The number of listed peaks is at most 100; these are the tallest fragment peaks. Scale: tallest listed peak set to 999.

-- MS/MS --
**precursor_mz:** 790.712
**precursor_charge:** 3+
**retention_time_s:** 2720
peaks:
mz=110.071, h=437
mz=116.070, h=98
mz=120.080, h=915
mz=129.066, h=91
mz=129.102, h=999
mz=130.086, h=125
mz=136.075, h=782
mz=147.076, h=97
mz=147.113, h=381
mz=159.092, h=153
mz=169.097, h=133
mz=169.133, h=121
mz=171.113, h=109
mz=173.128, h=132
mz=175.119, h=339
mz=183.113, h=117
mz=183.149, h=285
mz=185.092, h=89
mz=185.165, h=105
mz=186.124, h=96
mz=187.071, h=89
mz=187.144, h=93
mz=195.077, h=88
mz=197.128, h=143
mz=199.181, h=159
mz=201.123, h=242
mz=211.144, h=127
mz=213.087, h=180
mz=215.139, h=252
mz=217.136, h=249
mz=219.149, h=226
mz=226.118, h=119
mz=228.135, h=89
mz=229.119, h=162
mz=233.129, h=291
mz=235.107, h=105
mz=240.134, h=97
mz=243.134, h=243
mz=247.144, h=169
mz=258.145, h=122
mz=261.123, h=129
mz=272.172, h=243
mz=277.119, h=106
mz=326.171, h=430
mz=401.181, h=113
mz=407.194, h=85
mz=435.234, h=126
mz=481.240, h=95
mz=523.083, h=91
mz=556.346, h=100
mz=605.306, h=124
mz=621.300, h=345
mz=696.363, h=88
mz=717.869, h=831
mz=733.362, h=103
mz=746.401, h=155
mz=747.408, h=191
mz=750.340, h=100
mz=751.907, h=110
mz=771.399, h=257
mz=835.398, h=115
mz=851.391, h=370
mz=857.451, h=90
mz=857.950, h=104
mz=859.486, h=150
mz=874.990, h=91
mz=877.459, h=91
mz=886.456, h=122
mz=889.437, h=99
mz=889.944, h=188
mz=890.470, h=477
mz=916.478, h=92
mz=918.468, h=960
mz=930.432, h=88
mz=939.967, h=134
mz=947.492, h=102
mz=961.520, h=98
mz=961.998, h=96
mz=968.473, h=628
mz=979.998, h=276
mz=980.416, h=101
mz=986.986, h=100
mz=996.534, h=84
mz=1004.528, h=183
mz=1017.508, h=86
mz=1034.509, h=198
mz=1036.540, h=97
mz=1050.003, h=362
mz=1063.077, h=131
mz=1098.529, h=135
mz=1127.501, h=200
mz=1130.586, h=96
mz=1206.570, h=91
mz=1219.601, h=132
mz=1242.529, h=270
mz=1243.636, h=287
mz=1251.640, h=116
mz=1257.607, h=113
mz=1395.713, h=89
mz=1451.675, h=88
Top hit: no peptide assigned

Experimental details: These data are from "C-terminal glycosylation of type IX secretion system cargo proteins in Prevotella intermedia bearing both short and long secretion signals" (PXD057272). Sample: Prevotella intermedia ATCC 25611 = DSM 20706. Conditions of this sample: strain: ATCC 25611; medium: brain-heart infusion and tryptic soy broth with hemin, vitamin K and cysteine; time: 24 h growth. Digestion was done with trypsin. Measured on Orbitrap Fusion Lumos.